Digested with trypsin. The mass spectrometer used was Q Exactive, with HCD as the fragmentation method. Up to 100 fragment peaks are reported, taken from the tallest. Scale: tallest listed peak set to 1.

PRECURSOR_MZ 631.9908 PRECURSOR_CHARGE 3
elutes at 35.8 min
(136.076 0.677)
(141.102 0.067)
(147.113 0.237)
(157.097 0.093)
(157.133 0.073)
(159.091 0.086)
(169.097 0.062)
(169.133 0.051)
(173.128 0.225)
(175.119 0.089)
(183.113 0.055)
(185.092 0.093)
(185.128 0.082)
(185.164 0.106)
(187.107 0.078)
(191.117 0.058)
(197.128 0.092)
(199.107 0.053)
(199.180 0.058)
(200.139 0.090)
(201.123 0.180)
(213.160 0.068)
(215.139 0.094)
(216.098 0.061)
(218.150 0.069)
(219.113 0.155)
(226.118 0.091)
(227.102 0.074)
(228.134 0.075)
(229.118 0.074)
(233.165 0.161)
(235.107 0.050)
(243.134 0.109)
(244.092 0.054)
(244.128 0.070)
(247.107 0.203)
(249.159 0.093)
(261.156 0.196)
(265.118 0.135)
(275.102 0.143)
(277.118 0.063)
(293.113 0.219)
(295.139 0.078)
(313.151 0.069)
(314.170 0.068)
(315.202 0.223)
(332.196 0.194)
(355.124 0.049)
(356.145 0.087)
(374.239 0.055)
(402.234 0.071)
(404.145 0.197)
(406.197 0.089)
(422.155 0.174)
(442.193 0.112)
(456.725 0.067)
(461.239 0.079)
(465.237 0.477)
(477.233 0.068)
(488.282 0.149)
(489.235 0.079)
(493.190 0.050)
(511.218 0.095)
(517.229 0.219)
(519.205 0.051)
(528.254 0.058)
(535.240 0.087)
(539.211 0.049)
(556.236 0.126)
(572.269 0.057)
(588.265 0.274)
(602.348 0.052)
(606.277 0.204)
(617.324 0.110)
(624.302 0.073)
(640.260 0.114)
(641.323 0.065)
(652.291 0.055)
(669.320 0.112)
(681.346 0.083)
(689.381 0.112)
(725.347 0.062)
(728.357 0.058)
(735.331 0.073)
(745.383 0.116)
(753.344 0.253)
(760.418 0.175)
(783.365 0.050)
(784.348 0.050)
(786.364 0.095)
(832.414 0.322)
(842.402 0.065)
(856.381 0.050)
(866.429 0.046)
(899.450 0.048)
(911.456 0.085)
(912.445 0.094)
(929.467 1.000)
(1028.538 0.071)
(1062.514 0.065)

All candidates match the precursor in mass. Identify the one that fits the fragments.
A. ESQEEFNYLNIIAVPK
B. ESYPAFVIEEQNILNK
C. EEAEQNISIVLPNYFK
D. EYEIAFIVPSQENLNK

EYEIAFIVPSQENLNK, labeled D.

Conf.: 0.99
Fragment ions:
147.11,y1 +K
261.16,y2 +N
374.24,y3 +L
488.28,y4 +N
617.32,y5 +E
745.38,y6 +Q
832.41,y7 +S
929.47,y8 +P
465.24,y8++
1028.54,y9 +V
293.11,b2 +EY
422.16,b3 +E
535.24,b4 +I
606.28,b5 +A
753.34,b6 +F
866.43,b7 +I
244.13,y2-NH3
728.36,y6-NH3
911.46,y8-H2O
912.45,y8-NH3
456.73,y8-NH3++
275.10,b2-H2O
404.15,b3-H2O
517.23,b4-H2O
588.27,b5-H2O
735.33,b6-H2O
265.12,a2
725.35,a6
157.10,int. PS-CO
157.13,int. IA-CO
169.13,int. VP-CO
185.09,int. PS
185.13,int. IA
185.16,int. IV-CO
191.12,int. AF-CO
197.13,int. VP
200.14,int. NL-CO
213.16,int. IV
215.14,int. EI-CO
216.10,int. SQ
219.11,int. AF
228.13,int. NL
243.13,int. EI
244.09,int. EN
295.14,int. PSQ-H2O
313.15,int. PSQ
314.17,int. EIA
332.20,int. IAF
406.20,int. YEI
442.19,int. PSQE
461.24,int. EIAF
477.23,int. YEIA
556.24,int. PSQEN
669.32,int. PSQENL
136.08,imm Y